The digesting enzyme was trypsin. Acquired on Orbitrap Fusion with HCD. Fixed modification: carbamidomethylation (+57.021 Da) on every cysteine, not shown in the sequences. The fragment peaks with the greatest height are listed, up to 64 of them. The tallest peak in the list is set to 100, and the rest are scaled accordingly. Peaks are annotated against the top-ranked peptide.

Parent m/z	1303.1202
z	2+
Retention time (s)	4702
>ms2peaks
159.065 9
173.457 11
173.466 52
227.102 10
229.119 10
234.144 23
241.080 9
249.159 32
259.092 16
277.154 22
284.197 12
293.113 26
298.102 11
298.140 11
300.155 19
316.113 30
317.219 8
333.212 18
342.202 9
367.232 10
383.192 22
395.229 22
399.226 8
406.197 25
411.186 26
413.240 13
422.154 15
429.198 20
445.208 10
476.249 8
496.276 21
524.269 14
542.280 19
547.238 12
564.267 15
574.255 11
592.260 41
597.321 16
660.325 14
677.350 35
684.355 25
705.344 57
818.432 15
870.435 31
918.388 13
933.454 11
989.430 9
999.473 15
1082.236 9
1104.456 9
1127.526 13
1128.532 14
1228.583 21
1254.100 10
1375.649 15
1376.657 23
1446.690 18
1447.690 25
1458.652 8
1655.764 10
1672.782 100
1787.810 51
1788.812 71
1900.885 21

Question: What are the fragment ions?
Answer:
1672.782	y14+
1788.812	y15+ 13C
705.344	b6+
1787.810	y15+
592.260	b5+
677.350	a6+
249.159	a2+
870.435	y7+
316.113	int. EEG
293.113	int. YE
1447.690	y12+ 13C
406.197	b3+
684.355	y6+
1376.657	y11+ 13C
234.144	y2+
277.154	b2+
496.276	y4+
1228.583	y10+
1900.885	y16+
429.198	int. EEGL
300.155	int. EGL
333.212	y3+
1446.690	y12+
597.321	y5+
259.092	int. EE
1375.649	y11+
564.267	a5+
422.154	int. YEE
999.473	y8+
818.432	b7+
1128.532	y9+ 13C
1127.526	y9+
413.240	int. EGLI
284.197	int. GLI
298.140	int. PEA
298.102	int. EEG-H2O
574.255	b5-H2O+
933.454	b8+
227.102	int. PE
445.208	int. PEAF
229.119	int. ID
1655.764	y14-NH3+
342.202	int. LID
241.080	int. EE-H2O
399.226	int. GLID

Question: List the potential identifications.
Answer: LYEEGLIDPEAFTQEWSTYVSK
Est. probability: 99%
Alternatives: nothing close

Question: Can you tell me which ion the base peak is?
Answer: The identity of the m/z 1672.782 peak is y14+: the last 14 residues (PEAFTQEWSTYVSK), charge 1+.